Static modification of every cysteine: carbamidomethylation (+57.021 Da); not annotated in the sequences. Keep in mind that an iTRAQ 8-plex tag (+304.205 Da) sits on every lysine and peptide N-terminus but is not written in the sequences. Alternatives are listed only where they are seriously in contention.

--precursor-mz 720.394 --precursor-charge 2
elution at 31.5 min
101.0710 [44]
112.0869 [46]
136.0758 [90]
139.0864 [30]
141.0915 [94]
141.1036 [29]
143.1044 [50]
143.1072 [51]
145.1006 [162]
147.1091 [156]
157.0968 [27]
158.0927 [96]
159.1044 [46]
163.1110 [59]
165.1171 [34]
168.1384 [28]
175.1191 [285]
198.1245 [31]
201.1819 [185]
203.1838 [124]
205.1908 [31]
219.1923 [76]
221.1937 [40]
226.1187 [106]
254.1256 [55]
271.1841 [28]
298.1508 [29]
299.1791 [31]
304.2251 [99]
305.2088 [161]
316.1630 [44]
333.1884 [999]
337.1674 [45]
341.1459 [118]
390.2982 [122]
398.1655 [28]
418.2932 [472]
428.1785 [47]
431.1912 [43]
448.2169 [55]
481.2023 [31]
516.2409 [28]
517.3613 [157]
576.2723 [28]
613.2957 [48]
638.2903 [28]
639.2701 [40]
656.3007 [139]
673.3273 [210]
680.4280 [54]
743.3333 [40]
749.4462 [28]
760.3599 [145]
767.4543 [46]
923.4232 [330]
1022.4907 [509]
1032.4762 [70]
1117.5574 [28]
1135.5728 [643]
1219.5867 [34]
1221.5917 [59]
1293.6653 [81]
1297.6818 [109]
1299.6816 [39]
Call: IVYSPQDGTR 99%
Mods: only the fixed ones
Molecular formula: C56[13C]7H102N17[15N]O20
Calculated mass: 1438.7723 Da
Matched intensity: 60%
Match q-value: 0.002
Explained peaks:
| m/z | ion |
|---|---|
| 175.1191 | y1 |
| 333.1884 | y3 |
| 448.2169 | y4 |
| 576.2723 | y5 |
| 673.3273 | y6 |
| 337.1674 | y6(2+) |
| 760.3599 | y7 |
| 923.4232 | y8 |
| 1022.4907 | y9 |
| 418.2932 | b1 |
| 517.3613 | b2 |
| 680.4280 | b3 |
| 767.4543 | b4 |
| 158.0927 | y1-NH3 |
| 316.1630 | y3-NH3 |
| 431.1912 | y4-NH3 |
| 656.3007 | y6-NH3 |
| 743.3333 | y7-NH3 |
| 749.4462 | b4-H2O |
| 390.2982 | a1 |
| 198.1245 | int(PQ-CO) |
| 226.1187 | int(PQ) |
| 341.1459 | int(PQD) |
| 398.1655 | int(PQDG) |
| 428.1785 | int(SPQD) |
| 101.0710 | imm(Q) |
| 112.0869 | imm(R-NH3) |
| 136.0758 | imm(Y) |

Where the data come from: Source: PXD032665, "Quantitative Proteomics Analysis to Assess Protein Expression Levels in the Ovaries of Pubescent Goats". This one is from Capra hircus. Recorded for this sample: strain: Anhui white goat; material: ovary; itraq mix: prepubertal and pubertal ovaries. The proteins had been digested by trypsin. Source instrument: Q Exactive HF.